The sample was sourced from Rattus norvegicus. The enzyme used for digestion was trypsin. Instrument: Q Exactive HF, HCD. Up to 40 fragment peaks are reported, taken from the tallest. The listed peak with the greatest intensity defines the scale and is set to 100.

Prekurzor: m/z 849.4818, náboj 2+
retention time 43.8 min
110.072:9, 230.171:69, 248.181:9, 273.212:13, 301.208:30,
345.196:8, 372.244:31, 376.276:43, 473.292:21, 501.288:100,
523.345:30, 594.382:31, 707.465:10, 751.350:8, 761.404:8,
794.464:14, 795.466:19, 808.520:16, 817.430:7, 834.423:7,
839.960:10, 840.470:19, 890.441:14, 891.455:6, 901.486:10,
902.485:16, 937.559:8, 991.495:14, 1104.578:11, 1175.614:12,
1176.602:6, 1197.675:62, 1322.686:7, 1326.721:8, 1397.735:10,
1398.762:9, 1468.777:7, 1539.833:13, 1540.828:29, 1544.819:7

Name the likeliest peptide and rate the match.
- [+229.1629]-AAEPYETIAFK[+229.1629], almost certain

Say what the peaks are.
230.17 -> cleaved tag, 273.21 -> a1, 301.21 -> b1, 372.24 -> b2, 376.28 -> y1, 473.29 -> a3, 501.29 -> b3, 523.35 -> y2, 594.38 -> y3, 707.47 -> y4, 761.40 -> b5, 808.52 -> y5, 840.47 -> prec-H2O^2+, 890.44 -> b6, 937.56 -> y6, 991.50 -> b7, 1104.58 -> b8, 1175.61 -> b9, 1197.68 -> y8, 1322.69 -> b10, 1326.72 -> y9

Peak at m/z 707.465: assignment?
m/z 707.465 is y4: the last 4 residues (IAFK), charge 1+.